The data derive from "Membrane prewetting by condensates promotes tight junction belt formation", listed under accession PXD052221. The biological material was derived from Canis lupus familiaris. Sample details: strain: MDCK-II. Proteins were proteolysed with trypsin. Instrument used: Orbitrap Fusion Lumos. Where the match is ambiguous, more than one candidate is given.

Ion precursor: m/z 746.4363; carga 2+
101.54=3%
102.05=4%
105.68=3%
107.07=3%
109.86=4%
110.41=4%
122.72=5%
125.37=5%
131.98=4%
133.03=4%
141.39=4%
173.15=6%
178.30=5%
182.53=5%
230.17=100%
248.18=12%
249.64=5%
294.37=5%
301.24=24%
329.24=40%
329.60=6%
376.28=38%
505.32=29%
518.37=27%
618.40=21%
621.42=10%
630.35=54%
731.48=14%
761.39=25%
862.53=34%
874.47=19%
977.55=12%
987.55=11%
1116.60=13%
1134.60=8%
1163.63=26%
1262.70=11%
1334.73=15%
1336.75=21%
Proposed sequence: [TMT6plex]-VWDMLLEK[TMT6plex]
Confidence: near certain, 99%
Also possible: none found
Modified residues: a TMT 6/10/11-plex tag on the N-terminus and a TMT 6/10/11-plex tag on K8
Precursor mass error: +0.5 ppm
Explained intensity: 72%
Cleavages seen: 7 of 7
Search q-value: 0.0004
Measured neutral mass: 1490.858 Da
Peaks accounted for:
102.05  immonium E
230.17  tag ion
301.24  a1
329.24  b1
376.28  y1
505.32  y2
618.40  y3
630.35  b3
731.48  y4
761.39  b4
862.53  y5
874.47  b5
977.55  y6
987.55  b6
1116.60  b7
1163.63  y7